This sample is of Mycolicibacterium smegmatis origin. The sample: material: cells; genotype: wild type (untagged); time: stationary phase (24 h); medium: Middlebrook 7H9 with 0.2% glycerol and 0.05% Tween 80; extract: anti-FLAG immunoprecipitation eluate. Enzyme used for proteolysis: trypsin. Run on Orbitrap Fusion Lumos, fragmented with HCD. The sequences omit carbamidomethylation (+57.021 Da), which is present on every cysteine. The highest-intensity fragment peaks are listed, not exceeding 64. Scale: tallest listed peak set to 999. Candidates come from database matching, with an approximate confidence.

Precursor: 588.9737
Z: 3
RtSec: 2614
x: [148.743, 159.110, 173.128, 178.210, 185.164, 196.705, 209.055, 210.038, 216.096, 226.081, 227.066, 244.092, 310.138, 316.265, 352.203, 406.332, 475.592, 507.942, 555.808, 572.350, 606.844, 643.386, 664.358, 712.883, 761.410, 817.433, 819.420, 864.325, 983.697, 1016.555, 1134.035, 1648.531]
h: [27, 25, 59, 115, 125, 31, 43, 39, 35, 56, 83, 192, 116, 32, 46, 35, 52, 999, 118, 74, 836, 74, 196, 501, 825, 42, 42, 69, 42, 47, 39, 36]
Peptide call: DQPPDPVLAEAFGRPR (strong, 90%)
Error: +2.1 ppm | Intensity explained: 79% | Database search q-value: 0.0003 | Protein match: Trypsin (MSMEG_5070, A0R2D2) | Taxon: Mycolicibacterium smegmatis
Identified fragments: a(2) at 216.096 | b(2)-H2O at 226.081 | b(2)-NH3 at 227.066 | b(2) at 244.092 | int(PPD) at 310.138 | y(6)^2+ at 352.203 | y(13)^3+ at 475.592 | y(14)^3+ at 507.942 | y(11)^2+ at 606.844 | y(12)^2+ at 664.358 | y(13)^2+ at 712.883 | y(14)^2+ at 761.410 | y(9) at 1016.555